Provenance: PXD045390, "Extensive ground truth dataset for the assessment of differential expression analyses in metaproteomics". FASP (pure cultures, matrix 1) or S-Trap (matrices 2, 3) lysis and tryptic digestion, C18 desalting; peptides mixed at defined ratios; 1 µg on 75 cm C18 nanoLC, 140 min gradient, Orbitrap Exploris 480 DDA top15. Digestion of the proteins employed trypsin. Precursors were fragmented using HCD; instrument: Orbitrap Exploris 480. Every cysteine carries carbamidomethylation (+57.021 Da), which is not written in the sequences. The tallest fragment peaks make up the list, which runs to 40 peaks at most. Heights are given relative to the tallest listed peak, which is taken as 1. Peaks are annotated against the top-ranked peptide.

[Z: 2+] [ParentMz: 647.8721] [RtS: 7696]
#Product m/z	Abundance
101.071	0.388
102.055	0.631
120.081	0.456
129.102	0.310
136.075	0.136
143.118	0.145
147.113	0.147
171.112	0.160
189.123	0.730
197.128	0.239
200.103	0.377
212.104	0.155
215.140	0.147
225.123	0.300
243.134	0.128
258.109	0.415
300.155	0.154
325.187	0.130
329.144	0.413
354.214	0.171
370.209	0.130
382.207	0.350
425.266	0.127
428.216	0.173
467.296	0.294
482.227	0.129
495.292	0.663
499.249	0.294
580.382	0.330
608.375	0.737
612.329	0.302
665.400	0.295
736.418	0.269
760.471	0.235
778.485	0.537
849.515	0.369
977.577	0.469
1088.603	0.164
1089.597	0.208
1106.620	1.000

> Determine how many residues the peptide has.
Peptide length = 14 residues.

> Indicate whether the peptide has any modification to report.
Nope.

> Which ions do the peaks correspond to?
m/z 189.12: y2
m/z 212.10: b3
m/z 382.21: b5
m/z 495.29: b6
m/z 608.38: b7
m/z 665.40: b8
m/z 778.49: b9
m/z 849.52: b10
m/z 977.58: b11
m/z 1106.62: b12
m/z 171.11: y2-H2O
m/z 300.16: y3-H2O
m/z 428.22: y4-H2O
m/z 499.25: y5-H2O
m/z 612.33: y6-H2O
m/z 760.47: b9-H2O
m/z 1088.60: b12-H2O
m/z 1089.60: b12-NH3
m/z 354.21: a5
m/z 467.30: a6
m/z 580.38: a7
m/z 200.10: internal AQ
m/z 215.14: internal EL-CO
m/z 225.12: internal EL-H2O
m/z 243.13: internal EL
m/z 258.11: internal QE
m/z 325.19: internal PGGL
m/z 329.14: internal AQE
m/z 370.21: internal GLAQ
m/z 101.07: imm(Q)
m/z 102.06: imm(E)

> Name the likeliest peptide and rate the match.
1. GPGGLLIGLAQELG, 0.98